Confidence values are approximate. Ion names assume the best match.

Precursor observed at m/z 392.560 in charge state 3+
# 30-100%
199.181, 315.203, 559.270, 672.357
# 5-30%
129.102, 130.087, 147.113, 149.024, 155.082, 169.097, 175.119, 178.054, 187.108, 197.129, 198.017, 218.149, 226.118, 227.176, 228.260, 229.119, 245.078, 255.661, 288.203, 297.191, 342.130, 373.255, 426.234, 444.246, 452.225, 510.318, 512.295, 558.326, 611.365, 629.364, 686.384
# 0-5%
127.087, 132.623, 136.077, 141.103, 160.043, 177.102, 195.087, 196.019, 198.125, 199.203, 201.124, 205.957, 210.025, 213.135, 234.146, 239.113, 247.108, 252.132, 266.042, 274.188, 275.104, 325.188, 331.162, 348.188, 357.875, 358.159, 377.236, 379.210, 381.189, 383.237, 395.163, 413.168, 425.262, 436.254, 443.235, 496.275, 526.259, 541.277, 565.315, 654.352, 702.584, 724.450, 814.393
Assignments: 175.119: y(1), 195.087: b(2), 255.661: y(4)^2, 274.188: y(2), 373.255: y(3), 381.189: b(4), 452.225: b(5), 510.318: y(4), 565.315: b(6), 611.365: y(5), 724.450: y(6)
Sequence: HGSVALTHVVR
Confidence: highly likely, 90%
Mods: none
Bond coverage: 8 of 10
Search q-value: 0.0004
Likely also present: ILDEPAK/2 at m/z 393.22, with 147.113: y(1), 218.149: y(2), 227.176: b(2), 315.203: y(3), 444.246: y(4), 559.270: y(5), 672.357: y(6)

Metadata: Source species: Temnothorax nylanderi. Haemolymph in ammonium bicarbonate, reduced (DTT), alkylated (iodoacetamide), LysC/trypsin digested, C18 StageTip; nanoLC 50 cm C18, 90 min gradient, Orbitrap Exploris 480 Top20 DDA with HCD. Digestion was done with trypsin. Fragmentation = HCD.